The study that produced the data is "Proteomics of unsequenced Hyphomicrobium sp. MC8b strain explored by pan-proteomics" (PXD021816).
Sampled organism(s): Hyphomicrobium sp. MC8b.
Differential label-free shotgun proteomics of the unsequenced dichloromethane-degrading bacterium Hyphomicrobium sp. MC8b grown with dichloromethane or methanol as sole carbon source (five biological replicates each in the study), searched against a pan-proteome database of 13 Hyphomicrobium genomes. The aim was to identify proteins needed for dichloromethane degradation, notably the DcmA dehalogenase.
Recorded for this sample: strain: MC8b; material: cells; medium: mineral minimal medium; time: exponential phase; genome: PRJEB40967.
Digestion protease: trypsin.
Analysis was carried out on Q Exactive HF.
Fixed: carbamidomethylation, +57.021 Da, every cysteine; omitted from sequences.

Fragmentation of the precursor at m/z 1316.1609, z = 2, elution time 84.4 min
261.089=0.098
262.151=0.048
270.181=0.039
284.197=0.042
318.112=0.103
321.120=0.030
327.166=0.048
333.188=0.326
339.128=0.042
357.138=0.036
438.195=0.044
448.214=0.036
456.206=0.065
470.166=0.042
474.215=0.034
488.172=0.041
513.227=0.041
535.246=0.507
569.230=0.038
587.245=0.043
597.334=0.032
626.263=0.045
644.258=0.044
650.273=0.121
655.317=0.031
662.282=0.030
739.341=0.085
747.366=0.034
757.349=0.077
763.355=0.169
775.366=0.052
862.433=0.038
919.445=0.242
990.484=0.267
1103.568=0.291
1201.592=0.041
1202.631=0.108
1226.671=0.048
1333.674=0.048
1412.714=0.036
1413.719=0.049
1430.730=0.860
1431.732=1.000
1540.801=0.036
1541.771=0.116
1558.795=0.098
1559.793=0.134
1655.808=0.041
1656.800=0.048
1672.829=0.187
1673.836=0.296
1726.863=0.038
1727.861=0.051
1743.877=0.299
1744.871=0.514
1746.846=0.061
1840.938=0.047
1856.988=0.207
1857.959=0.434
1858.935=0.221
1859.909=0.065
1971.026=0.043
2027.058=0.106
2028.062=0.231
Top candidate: no reliable match
Observed mass: 2630.307 Da